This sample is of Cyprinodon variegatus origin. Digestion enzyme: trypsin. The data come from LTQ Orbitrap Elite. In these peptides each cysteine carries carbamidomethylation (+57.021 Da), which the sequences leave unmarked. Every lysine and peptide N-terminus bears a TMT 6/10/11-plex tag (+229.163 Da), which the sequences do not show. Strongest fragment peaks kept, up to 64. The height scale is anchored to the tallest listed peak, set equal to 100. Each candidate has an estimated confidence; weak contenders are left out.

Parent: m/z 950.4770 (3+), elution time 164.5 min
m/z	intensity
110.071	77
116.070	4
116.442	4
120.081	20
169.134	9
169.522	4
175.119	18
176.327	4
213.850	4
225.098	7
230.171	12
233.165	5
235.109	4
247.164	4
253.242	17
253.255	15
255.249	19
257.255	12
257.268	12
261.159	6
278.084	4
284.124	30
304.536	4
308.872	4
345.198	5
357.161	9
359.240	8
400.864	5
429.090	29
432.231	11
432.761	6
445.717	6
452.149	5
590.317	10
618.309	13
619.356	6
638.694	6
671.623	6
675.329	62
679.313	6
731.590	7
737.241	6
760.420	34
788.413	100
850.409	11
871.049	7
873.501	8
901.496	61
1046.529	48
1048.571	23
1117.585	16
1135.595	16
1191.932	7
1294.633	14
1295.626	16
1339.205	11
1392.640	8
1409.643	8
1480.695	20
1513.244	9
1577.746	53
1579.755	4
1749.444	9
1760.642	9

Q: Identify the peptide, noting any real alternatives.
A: DSWGILFSHPADFTPVCTTELAR (confident)

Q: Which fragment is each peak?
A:
| m/z | ion |
|---|---|
| 175.119 | y1 |
| 359.240 | y3 |
| 850.409 | y7 |
| 1046.529 | y9 |
| 1294.633 | y11 |
| 1480.695 | y13 |
| 1577.746 | y14 |
| 345.198 | b1 |
| 432.231 | b2 |
| 618.309 | b3 |
| 675.329 | b4 |
| 788.413 | b5 |
| 901.496 | b6 |
| 1048.571 | b7 |
| 1135.595 | b8 |
| 1392.640 | y12-NH3 |
| 1117.585 | b8-H2O |
| 590.317 | a3 |
| 760.420 | a5 |
| 873.501 | a6 |
| 225.098 | int. SH |
| 233.165 | int. LF-CO |
| 235.109 | int. FS |
| 261.159 | int. LF |
| 284.124 | int. PAD |
| 357.161 | int. PVC |
| 110.071 | Imm-H |
| 120.081 | Imm-F |
| 230.171 | tag ion |
| 1295.626 | y11 M+1 |

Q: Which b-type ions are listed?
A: b1, b2, b3, b4, b5, b6, b7 and b8.

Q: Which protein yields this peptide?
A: Peroxiredoxin-6 (A0A3Q2E494), residues 30 to 52.

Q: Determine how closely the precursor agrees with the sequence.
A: The m/z calculates to 950.4758, so the error is +1.2 ppm.